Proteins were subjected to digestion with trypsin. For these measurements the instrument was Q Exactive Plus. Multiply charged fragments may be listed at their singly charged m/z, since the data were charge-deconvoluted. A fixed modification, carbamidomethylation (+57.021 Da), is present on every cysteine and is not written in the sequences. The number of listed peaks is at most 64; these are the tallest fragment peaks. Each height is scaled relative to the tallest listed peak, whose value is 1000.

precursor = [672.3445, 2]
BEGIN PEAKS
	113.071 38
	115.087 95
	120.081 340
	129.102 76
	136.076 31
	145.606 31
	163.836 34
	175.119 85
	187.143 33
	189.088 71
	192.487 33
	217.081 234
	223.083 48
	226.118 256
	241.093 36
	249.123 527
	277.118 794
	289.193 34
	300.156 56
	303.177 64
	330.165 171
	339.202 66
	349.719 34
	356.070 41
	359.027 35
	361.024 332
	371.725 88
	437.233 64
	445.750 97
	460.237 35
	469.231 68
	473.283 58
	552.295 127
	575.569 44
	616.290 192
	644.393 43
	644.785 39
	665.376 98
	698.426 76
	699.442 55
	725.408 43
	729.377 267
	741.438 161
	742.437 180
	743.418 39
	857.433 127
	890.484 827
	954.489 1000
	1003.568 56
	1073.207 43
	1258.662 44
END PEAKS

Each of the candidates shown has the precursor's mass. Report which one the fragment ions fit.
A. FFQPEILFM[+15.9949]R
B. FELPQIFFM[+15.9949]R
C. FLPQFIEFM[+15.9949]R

Result: B, FELPQIFFM[+15.9949]R.

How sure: 99%
Fragment matches: F immonium at 120.081; y1 at 175.119; internal PQ at 226.118; a2 at 249.123; b2 at 277.118; internal LPQ at 339.202; y4-CH4SO at 552.295; y4 at 616.290; y5-CH4SO at 665.376; y5 at 729.377; y6 at 857.433; y7-CH4SO at 890.484; y7 at 954.489; y8-CH4SO at 1003.568